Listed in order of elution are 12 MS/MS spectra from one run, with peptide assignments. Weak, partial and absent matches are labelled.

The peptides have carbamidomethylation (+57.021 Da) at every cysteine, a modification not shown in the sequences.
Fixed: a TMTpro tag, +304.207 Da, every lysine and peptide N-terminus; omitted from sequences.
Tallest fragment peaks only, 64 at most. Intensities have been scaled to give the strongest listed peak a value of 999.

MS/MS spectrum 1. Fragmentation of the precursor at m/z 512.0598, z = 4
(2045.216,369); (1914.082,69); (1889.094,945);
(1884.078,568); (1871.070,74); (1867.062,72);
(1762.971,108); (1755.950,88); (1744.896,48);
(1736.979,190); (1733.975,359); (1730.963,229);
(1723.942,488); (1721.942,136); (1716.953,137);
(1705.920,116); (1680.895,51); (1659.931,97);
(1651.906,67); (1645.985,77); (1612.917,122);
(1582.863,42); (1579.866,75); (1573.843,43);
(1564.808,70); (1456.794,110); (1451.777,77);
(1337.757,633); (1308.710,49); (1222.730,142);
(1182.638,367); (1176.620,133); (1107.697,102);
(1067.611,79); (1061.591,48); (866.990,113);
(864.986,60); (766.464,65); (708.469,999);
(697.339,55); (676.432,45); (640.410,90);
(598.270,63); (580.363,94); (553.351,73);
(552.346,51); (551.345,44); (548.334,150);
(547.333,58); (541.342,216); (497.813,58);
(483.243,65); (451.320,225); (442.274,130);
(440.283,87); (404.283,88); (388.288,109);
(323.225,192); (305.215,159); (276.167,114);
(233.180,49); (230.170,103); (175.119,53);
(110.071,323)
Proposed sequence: KEGVEASERK (45%); or other (55%)
Interpreted peaks: 305.215 is intact tag, 451.320 is y1, 1222.730 is b6, 1308.710 is y9, 2045.216 is precursor

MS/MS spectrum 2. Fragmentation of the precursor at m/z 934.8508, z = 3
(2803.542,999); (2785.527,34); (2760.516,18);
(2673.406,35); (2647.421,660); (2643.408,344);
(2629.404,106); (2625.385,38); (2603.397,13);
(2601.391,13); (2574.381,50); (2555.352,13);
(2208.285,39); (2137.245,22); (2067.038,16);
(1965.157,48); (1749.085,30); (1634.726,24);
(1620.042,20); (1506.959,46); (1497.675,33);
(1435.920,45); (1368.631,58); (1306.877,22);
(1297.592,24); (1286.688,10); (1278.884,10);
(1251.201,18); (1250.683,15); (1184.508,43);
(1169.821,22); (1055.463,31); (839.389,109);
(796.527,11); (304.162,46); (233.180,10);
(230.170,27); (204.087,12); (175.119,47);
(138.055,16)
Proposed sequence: no confident match

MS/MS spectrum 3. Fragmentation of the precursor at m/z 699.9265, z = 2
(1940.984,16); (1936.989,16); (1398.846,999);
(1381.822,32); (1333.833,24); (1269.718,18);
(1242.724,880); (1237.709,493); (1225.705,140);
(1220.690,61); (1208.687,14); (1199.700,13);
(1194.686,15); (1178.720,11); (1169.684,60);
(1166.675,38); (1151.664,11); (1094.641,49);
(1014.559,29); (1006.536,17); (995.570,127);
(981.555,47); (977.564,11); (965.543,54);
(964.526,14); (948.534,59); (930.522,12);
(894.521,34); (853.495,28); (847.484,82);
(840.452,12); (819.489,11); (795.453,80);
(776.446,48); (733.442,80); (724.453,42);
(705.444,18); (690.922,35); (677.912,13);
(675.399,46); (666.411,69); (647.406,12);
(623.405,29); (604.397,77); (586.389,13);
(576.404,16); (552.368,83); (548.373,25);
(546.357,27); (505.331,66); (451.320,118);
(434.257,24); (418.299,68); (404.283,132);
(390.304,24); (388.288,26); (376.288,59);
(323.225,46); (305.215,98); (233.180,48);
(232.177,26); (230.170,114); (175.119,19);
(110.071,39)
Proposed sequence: VTVENTK (90%)
Interpreted peaks: 305.215 is intact tag, 376.288 is a1, 404.283 is b1, 451.320 is y1, 505.331 is b2, 552.368 is y2, 576.404 is a3, 586.389 is b3-H2O, 604.397 is b3, 666.411 is y3, 690.922 is precursor-H2O^2, 705.444 is a4, 733.442 is b4, 795.453 is y4, 819.489 is a5, 847.484 is b5, 894.521 is y5, 930.522 is b6-H2O, 948.534 is b6, 977.564 is y6-H2O, 995.570 is y6, 1398.846 is precursor

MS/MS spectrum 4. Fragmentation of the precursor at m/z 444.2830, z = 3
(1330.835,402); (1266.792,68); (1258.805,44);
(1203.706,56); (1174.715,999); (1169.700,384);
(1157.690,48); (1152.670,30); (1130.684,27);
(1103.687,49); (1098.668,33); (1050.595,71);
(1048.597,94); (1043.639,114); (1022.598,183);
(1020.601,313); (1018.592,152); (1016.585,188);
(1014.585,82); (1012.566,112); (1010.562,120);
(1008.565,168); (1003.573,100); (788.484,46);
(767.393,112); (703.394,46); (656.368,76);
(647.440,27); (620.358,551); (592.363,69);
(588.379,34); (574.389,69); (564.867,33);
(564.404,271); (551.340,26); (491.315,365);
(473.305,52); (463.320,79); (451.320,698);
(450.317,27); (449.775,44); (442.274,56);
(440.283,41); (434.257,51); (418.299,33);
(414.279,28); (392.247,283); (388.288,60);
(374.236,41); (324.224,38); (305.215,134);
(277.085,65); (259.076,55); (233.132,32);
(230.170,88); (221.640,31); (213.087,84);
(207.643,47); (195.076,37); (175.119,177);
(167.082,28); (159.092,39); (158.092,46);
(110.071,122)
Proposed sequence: unidentified

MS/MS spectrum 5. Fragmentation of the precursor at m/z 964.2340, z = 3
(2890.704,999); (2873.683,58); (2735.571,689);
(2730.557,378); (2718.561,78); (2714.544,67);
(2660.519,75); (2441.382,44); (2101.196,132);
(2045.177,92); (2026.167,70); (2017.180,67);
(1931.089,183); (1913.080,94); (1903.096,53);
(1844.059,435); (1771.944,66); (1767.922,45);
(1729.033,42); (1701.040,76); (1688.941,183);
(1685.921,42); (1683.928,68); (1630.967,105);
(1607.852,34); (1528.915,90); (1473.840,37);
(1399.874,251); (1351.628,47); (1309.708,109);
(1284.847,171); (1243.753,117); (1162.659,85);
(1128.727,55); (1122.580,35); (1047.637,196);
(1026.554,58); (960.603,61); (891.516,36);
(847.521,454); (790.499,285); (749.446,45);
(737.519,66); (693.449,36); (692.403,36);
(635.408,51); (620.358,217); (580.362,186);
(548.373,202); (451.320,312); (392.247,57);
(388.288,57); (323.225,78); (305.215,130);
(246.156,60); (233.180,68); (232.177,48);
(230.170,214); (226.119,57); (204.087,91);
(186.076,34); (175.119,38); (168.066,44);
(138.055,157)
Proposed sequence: KKDDETVDSLGPLEK (99%)
Interpreted peaks: 305.215 is intact tag, 451.320 is y1, 580.362 is y2, 693.449 is y3, 737.519 is b1, 790.499 is y4, 847.521 is y5, 960.603 is y6, 1047.637 is y7, 1162.659 is y8, 1284.847 is b3, 1399.874 is b4, 1528.915 is b5, 1701.040 is a7, 1729.033 is b7, 1844.059 is b8, 1903.096 is a9, 1913.080 is b9-H2O, 1931.089 is b9, 2026.167 is b10-H2O, 2101.196 is b11, 2890.704 is precursor

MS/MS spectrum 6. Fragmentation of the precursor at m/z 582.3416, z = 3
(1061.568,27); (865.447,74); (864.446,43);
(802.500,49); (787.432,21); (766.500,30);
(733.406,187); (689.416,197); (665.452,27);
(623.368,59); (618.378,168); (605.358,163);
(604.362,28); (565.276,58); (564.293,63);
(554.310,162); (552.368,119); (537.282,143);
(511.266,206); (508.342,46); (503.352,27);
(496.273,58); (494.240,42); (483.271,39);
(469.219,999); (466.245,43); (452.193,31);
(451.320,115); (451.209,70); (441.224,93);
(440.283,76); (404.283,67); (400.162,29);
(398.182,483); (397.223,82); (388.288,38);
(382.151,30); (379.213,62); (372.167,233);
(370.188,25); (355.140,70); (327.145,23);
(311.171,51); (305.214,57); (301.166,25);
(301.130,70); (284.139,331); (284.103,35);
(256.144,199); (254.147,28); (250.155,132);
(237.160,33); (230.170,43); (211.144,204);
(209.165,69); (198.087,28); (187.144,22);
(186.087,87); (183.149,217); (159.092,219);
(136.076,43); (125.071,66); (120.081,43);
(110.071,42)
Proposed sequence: not identified

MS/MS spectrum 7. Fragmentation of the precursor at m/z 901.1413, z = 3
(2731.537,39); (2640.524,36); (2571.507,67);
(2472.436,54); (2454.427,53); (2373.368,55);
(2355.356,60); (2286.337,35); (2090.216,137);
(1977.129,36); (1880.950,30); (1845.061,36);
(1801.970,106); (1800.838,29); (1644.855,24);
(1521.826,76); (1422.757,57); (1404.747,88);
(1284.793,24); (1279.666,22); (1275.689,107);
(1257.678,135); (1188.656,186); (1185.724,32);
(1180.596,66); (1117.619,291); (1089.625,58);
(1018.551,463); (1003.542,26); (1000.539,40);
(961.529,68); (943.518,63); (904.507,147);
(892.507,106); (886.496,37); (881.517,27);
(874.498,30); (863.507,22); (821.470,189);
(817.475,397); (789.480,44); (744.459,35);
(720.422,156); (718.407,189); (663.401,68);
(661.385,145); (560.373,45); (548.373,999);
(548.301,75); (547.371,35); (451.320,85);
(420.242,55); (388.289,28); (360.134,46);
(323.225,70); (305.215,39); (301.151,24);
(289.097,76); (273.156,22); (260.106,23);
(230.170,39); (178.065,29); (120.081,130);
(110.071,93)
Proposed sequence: not identified

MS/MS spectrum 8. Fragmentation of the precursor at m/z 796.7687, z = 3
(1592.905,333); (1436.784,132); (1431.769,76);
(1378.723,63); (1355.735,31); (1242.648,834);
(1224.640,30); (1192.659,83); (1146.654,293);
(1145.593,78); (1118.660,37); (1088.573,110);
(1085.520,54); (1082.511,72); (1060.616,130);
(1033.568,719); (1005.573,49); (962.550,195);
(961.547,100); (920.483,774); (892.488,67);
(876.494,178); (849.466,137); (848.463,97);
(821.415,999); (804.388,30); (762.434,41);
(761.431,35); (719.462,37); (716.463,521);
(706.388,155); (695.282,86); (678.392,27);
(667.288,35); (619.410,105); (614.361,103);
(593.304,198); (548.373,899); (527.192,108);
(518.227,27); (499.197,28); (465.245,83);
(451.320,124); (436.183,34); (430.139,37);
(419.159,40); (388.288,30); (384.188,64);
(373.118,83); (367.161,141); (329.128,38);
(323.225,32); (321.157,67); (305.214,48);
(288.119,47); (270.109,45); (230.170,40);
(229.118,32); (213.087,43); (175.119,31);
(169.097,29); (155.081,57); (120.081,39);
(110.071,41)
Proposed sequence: CQLDVLLPGPDCPAPK (99%)
Interpreted peaks: 155.081 is int PG, 169.097 is int PA, 213.087 is int PD, 229.118 is int LD, 270.109 is int GPD, 305.214 is intact tag, 329.128 is int CPA, 367.161 is int PGPD, 373.118 is int PDC, 430.139 is int GPDC, 451.320 is y1, 465.245 is b1, 527.192 is int PGPDC, 548.373 is y2, 593.304 is b2, 619.410 is y3, 678.392 is a3, 706.388 is b3, 716.463 is y4, 804.388 is b4-NH3, 821.415 is b4, 876.494 is y5, 892.488 is a5, 920.483 is b5, 1005.573 is a6, 1033.568 is b6, 1088.573 is y7, 1118.660 is a7, 1145.593 is y8, 1146.654 is b7, 1224.640 is y9-H2O, 1242.648 is y9, 1355.735 is y10

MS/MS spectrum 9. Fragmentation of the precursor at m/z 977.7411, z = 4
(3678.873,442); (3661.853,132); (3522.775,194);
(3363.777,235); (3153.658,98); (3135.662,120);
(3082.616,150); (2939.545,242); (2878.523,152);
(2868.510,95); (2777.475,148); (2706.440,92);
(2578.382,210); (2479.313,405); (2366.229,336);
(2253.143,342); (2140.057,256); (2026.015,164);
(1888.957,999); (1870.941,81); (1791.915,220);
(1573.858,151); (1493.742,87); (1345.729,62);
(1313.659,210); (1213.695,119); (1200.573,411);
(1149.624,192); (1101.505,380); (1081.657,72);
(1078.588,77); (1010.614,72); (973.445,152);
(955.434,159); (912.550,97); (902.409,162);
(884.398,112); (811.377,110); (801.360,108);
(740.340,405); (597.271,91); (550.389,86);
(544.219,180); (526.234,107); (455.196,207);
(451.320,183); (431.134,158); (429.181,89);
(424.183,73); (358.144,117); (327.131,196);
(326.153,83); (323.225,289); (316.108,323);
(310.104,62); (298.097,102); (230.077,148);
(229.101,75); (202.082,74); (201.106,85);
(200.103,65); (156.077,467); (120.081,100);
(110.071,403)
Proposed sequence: unknown

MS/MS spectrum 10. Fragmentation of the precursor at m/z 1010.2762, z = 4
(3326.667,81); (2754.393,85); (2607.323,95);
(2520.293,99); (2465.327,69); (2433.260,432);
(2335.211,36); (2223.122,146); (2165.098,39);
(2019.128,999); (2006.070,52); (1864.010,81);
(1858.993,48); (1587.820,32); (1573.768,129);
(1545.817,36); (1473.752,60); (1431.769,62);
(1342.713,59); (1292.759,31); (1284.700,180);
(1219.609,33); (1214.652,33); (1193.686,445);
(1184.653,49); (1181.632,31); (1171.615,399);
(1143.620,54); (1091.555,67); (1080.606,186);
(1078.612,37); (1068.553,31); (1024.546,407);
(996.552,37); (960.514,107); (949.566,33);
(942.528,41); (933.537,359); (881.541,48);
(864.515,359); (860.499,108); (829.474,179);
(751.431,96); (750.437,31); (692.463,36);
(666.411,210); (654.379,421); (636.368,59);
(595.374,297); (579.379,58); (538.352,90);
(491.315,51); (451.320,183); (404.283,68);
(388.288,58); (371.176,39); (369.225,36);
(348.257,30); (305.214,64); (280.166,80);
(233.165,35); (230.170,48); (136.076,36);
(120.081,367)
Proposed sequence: VSYPLCFIFSSPLGCKPEQQMMYAGSK (99%)
Interpreted peaks: 120.081 is immonium F, 136.076 is immonium Y, 305.214 is intact tag, 371.176 is int PLC, 404.283 is b1, 451.320 is y1, 491.315 is b2, 538.352 is y2, 595.374 is y3, 636.368 is b3-H2O, 654.379 is b3, 666.411 is y4, 751.431 is b4, 829.474 is y5, 860.499 is int PLGCK, 864.515 is b5, 960.514 is y6, 996.552 is a6, 1024.546 is b6, 1091.555 is y7, 1143.620 is a7, 1171.615 is b7, 1219.609 is y8, 1284.700 is b8, 1431.769 is b9, 1573.768 is y11, 2006.070 is y12, 2223.122 is y14, 2433.260 is y16, 2465.327 is b16, 2520.293 is y17, 2607.323 is y18, 2754.393 is y19

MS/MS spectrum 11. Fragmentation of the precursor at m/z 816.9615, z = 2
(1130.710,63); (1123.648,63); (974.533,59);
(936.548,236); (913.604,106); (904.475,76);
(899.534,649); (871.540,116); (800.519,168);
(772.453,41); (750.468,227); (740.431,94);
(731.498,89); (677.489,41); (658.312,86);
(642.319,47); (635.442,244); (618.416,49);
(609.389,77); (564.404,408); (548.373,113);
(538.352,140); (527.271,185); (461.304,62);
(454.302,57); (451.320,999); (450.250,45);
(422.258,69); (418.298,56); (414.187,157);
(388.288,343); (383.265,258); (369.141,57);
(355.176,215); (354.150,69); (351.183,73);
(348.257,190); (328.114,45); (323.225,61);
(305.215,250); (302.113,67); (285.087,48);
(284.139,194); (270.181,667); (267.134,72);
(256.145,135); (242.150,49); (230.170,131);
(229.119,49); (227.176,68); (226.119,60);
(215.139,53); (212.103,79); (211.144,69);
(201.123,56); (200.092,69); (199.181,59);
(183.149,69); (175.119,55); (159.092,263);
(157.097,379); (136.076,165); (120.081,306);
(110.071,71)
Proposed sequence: unassigned

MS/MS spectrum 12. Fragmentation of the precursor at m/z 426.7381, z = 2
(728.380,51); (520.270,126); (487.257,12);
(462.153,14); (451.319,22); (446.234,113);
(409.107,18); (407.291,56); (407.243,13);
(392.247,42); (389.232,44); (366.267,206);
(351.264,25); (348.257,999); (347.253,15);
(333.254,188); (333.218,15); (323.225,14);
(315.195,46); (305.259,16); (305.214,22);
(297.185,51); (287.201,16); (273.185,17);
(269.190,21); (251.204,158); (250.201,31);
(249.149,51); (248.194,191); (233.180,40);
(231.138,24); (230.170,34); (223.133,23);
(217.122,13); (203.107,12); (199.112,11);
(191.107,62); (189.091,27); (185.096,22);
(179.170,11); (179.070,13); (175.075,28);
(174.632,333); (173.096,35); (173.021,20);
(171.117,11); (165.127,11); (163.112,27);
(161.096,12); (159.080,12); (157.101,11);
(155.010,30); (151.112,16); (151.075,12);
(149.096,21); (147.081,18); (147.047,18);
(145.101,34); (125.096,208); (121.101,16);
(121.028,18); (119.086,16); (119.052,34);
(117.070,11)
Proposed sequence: no confident match

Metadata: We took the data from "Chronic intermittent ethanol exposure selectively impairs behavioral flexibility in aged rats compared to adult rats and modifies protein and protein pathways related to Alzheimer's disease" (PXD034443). This sample is of Rattus norvegicus origin. Experimental condition: material: hippocampus; time: young adult (8 weeks old at start); tmt mix: ethanol gavage and water gavage rats; fraction: 4. enzyme=trypsin. MS used: Q Exactive HF.